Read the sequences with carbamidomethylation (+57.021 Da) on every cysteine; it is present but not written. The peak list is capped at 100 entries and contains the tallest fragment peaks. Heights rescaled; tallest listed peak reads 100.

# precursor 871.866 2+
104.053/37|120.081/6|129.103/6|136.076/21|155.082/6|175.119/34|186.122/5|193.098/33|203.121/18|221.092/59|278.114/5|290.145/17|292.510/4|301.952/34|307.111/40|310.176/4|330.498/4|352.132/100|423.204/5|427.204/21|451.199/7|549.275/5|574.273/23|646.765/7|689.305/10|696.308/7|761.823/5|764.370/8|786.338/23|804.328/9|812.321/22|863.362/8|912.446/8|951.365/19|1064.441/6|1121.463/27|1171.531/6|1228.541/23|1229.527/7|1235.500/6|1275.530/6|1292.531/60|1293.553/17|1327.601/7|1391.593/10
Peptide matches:
- GYMVGNGLM(ox)DDFHDR, probability 99%
Molecular formula: C73H107N21O25S2
Calculated monoisotopic mass: 1741.7188 Da
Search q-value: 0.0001
Order not fixed by the main ion series: G1-Y2
Peaks accounted for: M immonium = 104.053 | F immonium = 120.081 | Y immonium = 136.076 | y1 = 175.119 | a2 = 193.098 | b2 = 221.092 | y2 = 290.145 | b3 = 352.132 | a4 = 423.204 | y3 = 427.204 | b4 = 451.199 | y4 = 574.273 | y11^2+ = 646.765 | y5 = 689.305 | y12^2+ = 696.308 | y13^2+ = 761.823 | y6 = 804.328 | precursor-17^2+ = 863.362 | y7 = 951.365 | y8 = 1064.441 | y9 = 1121.463 | y10 = 1235.500 | y11-17 = 1275.530 | y11 = 1292.531 | y12-64 = 1327.601 | y12 = 1391.593

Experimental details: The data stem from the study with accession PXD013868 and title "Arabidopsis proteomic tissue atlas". The sample under study is from Arabidopsis thaliana. Sample conditions: strain: Columbia-0; genotype: wild type. Digestion protease: trypsin. Mass spectrometer Q Exactive HF, fragmentation HCD.